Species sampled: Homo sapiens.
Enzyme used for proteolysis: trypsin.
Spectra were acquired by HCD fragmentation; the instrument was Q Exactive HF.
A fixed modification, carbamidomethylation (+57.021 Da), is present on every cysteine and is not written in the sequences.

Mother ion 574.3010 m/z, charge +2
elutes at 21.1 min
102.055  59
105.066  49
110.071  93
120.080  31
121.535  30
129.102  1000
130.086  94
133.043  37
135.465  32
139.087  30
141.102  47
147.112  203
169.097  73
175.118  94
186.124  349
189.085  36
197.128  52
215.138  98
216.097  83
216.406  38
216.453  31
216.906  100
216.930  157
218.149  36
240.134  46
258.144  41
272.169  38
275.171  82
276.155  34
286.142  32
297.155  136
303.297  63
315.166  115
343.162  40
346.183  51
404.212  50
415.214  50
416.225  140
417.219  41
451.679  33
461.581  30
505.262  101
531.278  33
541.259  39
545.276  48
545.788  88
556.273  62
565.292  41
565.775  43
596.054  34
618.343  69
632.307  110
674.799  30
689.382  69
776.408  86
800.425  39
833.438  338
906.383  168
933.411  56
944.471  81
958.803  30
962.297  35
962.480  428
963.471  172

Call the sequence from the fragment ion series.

The precursor sits at m/z 574.3010 with charge 2+, so the neutral mass is 1146.587 Da.

For the y series, read from the C-terminus and start from water plus a proton (19.018):
y1 147.112: +128.094 = K
y2 218.149: +71.037 = A
y3 275.171: +57.022 = G
y4 404.212: +129.041 = E
y5 505.262: +101.050 = T
y6 618.343: +113.081 = L/I
y7 689.382: +71.039 = A
y8 776.408: +87.026 = S
y9 833.438: +57.030 = G
y10 962.480: +129.042 = E
Subtract the last y ion from the whole peptide (MH+): 185.11 = maybe G + K; order not shown

Stepping through the b ions from the N-terminus, beginning from a proton (1.007):
b2 186.124: +185.117 = maybe G + K; order not shown
b3 315.166: +129.042 = E

The steps fix [185.117 Da]EGSALTEGAK, where a mass stands for residues that they leave open. L stands for leucine or isoleucine, which have the same mass.

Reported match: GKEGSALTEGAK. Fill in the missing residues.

185.117 = GK (calculated 185.116)
Total: 1146.588 Da calculated, 1146.587 Da from the precursor.

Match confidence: confident, 99%
Marked peaks:
- y1-H2O+, 129.102
- y10+, 962.480
- b2+, 186.124
- y9+, 833.438
- y1+, 147.112
- b3-H2O+, 297.155
- b3+, 315.166
- y5+, 505.262
- internal-LT, 215.138
- y1-NH3+, 130.086
- y11++, 545.788
- y8+, 776.408
- internal-GSA, 216.097
- y3+, 275.171
- y10-H2O+, 944.471
- b2-NH3+, 169.097
- y7+, 689.382
- y6+, 618.343
- E immonium, 102.055
- internal-LT-H2O, 197.128
- y4+, 404.212
- internal-ALTE, 415.214
- p-H2O++, 565.292
- y9++, 417.219
- y3-NH3+, 258.144
- y2+, 218.149
Probably co-isolated: ELGGCSQAGNR, charge 2, m/z 574.76; its peaks: y1+ 175.118, y3+ 346.183, y5+ 545.276, y6+ 632.307, y9+ 906.383